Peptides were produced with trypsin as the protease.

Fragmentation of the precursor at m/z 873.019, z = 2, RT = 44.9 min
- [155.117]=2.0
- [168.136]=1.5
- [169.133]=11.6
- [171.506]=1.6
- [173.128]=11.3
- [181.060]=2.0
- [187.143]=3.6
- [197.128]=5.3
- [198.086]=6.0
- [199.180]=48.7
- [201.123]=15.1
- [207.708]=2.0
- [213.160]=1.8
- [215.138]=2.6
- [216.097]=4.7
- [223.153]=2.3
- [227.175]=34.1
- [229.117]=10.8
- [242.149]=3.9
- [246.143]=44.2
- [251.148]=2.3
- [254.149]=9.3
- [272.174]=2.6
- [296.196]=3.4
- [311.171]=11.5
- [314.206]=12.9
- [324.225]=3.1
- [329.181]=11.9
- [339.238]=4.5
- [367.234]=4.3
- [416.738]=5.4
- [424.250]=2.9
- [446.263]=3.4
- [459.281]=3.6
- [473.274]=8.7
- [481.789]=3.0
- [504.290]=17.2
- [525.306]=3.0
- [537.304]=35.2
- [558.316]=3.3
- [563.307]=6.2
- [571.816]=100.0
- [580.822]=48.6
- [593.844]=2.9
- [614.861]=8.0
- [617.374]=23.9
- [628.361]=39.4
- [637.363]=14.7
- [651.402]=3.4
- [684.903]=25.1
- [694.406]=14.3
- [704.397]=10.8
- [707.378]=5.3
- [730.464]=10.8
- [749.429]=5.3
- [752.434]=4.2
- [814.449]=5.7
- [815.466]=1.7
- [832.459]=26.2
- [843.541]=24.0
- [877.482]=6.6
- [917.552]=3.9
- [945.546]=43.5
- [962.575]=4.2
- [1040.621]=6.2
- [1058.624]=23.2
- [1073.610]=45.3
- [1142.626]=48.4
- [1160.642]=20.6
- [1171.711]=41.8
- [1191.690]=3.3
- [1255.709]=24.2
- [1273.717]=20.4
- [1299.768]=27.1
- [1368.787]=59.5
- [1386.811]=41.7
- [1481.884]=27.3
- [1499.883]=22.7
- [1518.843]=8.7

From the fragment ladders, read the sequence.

The precursor ion (m/z 873.019, charge 2+) has a neutral mass of 1744.023 Da.

Stepping through the y ions from the C-terminus, beginning from water plus a proton (19.018):
y2 246.143: +227.125 = possibly A + R, or L/I + N, or Q + V
y4 446.263: +200.120 = possibly L/I + S, or T + V
y(n) 815.466: +369.203 = a gap (residues unknown)
Final y -> MH+: 929.56 = a gap (residues unknown)

Start at 1.007 (a proton) and follow the b series from the N-terminus:
b2 227.175: +226.168 = a gap consistent with L/I + L/I
b3 324.225: +97.050 = P
b(n) 730.464: +406.239 = a gap (residues unknown)
b(n) 843.541: +113.077 = L/I
b(n) 1058.624: +215.083 = possibly N + T, or Q + S
b(n) 1171.711: +113.087 = L/I
b(n) 1299.768: +128.057 = Q
b(n) 1386.811: +87.043 = S
b(n) 1499.883: +113.072 = L/I
End of the b ladder to MH+ - H2O: 227.14 = possibly A + R, or L/I + N, or Q + V

The complement of y 815.466 lies 87.03 from b 843.541: S
The complement of y 815.466 lies 128.05 from b 1058.624: Q

Sequence with mass gaps: {226.168}P{406.239}LSQLQSL{227.125}. Mass does not tell L from I, so L stands for either.

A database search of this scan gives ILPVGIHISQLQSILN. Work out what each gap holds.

Gap 226.168 -> IL (226.168)
Gap 406.239 -> VGIH (406.233)
Gap 227.125 -> LN (227.127)
Total: 1744.025 Da calculated, 1744.023 Da from the precursor.

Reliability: firm
Annotation:
- b_13-H2O, 1368.787
- a_2, 199.180
- y_2, 246.143
- b_11, 1171.711
- b_13, 1386.811
- b_2, 227.175
- b_14-H2O, 1481.884
- b_12, 1299.768
- b_13-H2O²⁺, 684.903
- b_8, 843.541
- internal PVGIHI, 617.374
- b_10, 1058.624
- b_14, 1499.883
- internal PVGIH, 504.290
- internal SIL, 314.206
- internal ISQ, 329.181
- internal ISQ-H2O, 311.171
- b_7, 730.464
- y_2-NH3, 229.117
- internal PVG, 254.149
- y_14, 1518.843
- b_10-H2O, 1040.621
- internal LPVG, 367.234
- internal SIL-H2O, 296.196
- y_4, 446.263
- b_3, 324.225
- y_7, 815.466